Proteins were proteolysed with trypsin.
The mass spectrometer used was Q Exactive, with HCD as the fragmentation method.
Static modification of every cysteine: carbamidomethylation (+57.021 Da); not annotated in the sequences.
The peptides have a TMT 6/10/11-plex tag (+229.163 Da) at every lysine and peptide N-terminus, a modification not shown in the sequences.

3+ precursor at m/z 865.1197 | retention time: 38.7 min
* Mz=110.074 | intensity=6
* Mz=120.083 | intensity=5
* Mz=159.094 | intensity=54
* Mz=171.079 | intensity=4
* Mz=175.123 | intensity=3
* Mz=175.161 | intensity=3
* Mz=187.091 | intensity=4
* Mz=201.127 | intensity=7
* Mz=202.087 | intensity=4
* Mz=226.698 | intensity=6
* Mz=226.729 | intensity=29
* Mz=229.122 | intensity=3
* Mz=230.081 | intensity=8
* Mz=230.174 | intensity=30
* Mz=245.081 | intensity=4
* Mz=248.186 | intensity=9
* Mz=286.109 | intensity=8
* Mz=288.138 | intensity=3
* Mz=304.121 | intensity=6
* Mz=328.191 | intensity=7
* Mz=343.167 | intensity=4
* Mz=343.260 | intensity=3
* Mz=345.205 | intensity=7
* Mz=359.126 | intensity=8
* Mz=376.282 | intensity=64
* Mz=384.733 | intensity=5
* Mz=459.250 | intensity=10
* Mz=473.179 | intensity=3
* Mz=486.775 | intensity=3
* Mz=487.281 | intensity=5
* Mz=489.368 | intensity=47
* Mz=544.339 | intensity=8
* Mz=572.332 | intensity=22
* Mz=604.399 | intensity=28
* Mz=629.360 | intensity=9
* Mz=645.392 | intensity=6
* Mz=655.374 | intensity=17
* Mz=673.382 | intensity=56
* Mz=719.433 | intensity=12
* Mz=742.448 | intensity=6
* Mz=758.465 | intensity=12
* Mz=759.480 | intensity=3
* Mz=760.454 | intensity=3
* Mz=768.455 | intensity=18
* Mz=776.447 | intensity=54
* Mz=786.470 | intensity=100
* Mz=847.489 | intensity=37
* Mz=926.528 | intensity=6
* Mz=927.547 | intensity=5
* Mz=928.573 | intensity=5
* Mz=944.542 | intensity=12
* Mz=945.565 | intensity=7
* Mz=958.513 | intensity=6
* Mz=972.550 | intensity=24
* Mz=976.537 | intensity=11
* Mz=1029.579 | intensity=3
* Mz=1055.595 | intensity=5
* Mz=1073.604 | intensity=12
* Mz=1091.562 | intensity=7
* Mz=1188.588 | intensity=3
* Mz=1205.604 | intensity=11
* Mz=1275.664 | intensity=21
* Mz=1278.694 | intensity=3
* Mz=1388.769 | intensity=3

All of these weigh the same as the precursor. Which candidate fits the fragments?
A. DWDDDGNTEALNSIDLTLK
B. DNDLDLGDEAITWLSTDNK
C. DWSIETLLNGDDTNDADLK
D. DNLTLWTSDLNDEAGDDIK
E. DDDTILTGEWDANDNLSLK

The peptide is DNLTLWTSDLNDEAGDDIK (D). In terms of matched b and y ions, the counts are 3 for A, 3 for B, 4 for C, 18 for D and 3 for E.

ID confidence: firm, 99%
Peaks accounted for:
* 159.094 = immonium W
* 201.127 = DL-CO internal
* 202.087 = ND-CO internal
* 229.122 = DL internal
* 230.081 = ND internal
* 230.174 = cleaved tag
* 245.081 = DE internal
* 286.109 = TSD-H2O internal
* 288.138 = WT internal
* 304.121 = TSD internal
* 343.167 = DLN internal
* 345.205 = b1
* 359.126 = NDE internal
* 376.282 = y1
* 459.250 = b2
* 489.368 = y2
* 544.339 = a3
* 572.332 = b3
* 604.399 = y3
* 645.392 = a4
* 655.374 = b4-H2O
* 673.382 = b4
* 719.433 = y4
* 758.465 = a5
* 759.480 = a5 iso1
* 768.455 = b5-H2O
* 776.447 = y5
* 786.470 = b5
* 847.489 = y6
* 958.513 = y7-H2O
* 972.550 = b6
* 976.537 = y7
* 1055.595 = b7-H2O
* 1073.604 = b7
* 1091.562 = y8
* 1188.588 = y9-NH3
* 1205.604 = y9
* 1275.664 = b9
* 1388.769 = b10